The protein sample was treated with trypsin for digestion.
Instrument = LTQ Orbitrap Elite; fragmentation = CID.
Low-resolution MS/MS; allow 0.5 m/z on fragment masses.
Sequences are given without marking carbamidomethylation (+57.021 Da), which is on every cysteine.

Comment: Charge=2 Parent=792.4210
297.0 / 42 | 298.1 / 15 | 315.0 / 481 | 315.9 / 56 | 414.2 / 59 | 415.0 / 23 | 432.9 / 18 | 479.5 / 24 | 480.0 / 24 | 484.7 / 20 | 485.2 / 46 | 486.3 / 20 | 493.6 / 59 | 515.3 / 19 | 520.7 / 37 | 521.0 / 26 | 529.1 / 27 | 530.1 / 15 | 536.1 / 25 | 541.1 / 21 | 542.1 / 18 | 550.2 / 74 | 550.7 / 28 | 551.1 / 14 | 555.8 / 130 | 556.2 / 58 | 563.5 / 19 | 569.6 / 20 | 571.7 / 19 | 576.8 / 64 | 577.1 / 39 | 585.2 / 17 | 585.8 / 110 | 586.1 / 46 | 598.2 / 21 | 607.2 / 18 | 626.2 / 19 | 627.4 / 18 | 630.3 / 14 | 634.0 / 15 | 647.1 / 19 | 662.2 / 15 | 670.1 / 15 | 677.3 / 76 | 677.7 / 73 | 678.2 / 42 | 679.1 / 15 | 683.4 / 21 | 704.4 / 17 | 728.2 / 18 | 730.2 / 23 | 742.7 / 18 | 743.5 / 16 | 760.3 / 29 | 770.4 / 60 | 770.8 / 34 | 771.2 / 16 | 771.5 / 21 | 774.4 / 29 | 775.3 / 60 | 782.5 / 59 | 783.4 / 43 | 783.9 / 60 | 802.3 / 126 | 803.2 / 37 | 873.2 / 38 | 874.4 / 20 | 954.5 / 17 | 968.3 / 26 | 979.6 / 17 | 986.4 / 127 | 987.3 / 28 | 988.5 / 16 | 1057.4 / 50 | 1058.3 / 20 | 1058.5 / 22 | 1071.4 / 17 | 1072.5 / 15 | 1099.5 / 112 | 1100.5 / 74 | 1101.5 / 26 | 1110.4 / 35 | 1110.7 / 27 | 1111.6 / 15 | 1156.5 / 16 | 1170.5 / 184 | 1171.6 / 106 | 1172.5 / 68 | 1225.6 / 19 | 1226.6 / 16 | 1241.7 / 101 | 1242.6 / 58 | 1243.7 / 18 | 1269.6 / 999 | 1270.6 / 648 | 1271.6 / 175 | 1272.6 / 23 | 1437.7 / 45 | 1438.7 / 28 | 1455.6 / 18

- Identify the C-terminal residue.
  The residue is lysine (K).

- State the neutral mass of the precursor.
  Neutral mass: 1582.827 Da; formula: (m/z − 1.00728) × 2.

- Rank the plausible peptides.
  TEQDRGDALIAVPAK 0.99

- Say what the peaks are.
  {"315.0": "y3", "414.2": "y4", "485.2": "y5", "598.2": "y6", "782.5": "y8", "1110.7": "y11", "555.8": "y11++", "677.3": "y13++", "802.3": "b7", "873.2": "b8", "986.4": "b9", "1099.5": "b10", "1170.5": "b11", "585.8": "b11++", "1269.6": "b12", "1437.7": "b14", "968.3": "b9-H2O", "1241.7": "a12", "415.0": "y4 isotope", "486.3": "y5 isotope", "803.2": "b7 isotope", "874.4": "b8 isotope", "987.3": "b9 isotope", "1100.5": "b10 isotope", "1111.6": "y11 isotope", "1171.6": "b11 isotope", "1270.6": "b12 isotope", "1438.7": "b14 isotope"}